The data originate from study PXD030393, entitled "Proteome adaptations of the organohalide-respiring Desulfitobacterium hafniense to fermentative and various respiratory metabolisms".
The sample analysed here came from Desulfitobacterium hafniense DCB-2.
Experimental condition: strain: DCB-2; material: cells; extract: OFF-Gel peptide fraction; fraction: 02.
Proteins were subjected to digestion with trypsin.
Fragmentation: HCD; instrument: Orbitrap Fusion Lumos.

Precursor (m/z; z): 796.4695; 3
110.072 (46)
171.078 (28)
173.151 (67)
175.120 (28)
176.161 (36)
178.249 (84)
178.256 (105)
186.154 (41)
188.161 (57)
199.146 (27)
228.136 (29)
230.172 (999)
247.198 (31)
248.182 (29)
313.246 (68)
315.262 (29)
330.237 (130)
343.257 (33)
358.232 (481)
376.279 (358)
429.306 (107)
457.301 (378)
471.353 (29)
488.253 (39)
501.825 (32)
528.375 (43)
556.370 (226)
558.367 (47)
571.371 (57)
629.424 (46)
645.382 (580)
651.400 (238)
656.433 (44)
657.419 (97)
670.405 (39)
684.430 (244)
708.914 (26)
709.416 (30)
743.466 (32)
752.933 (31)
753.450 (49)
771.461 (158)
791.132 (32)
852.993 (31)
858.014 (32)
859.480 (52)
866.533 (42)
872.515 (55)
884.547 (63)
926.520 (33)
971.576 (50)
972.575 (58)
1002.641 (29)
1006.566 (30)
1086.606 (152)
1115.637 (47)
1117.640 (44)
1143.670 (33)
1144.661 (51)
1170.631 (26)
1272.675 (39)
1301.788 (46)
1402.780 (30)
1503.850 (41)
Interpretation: [TMT6plex]-QVVQSISN[Deamidated]GELK[TMT6plex]PGDK[TMT6plex]
Confidence: firm, 99%
PTMs: a TMT 6/10/11-plex tag on the N-terminus, deamidation on N8, a TMT 6/10/11-plex tag on K12 and a TMT 6/10/11-plex tag on K16
Molecular formula: C96[13C]12H182N23[15N]3O33
Share of listed intensity explained: 78%
Bonds covered: 12 of 15
From protein: GntR domain protein (Dhaf_4413, B8FVL6)
Organism: Desulfitobacterium hafniense
Precursor neutral mass: 2386.387 Da
Residues the ladder does not order: G9-E10, P13-D15
What each peak is: 230.172 (cleaved tag), 645.382 (y4), 358.232 (b1), 457.301 (b2), 376.279 (y1), 684.430 (b4), 651.400 (y8(2+)), 556.370 (b3), 771.461 (b5), 1086.606 (b8), 330.237 (a1), 429.306 (a2), 657.419 (internal-GELK[TMT6plex]), 884.547 (b6), 972.575 (b7 iso1), 971.576 (b7), 753.450 (b5-H2O), 558.367 (y6(2+)), 1301.788 (y8), 656.433 (a4), 528.375 (a3), 866.533 (b6-H2O), 1503.850 (y10), 1272.675 (b10), 743.466 (a5), 501.825 (y5(2+)), 1006.566 (b15(2+)), 709.416 (y9(2+) iso1), 471.353 (internal-LK[TMT6plex]), 228.136 (internal-VQ), 1002.641 (y5), 199.146 (internal-VV), 708.914 (y9(2+))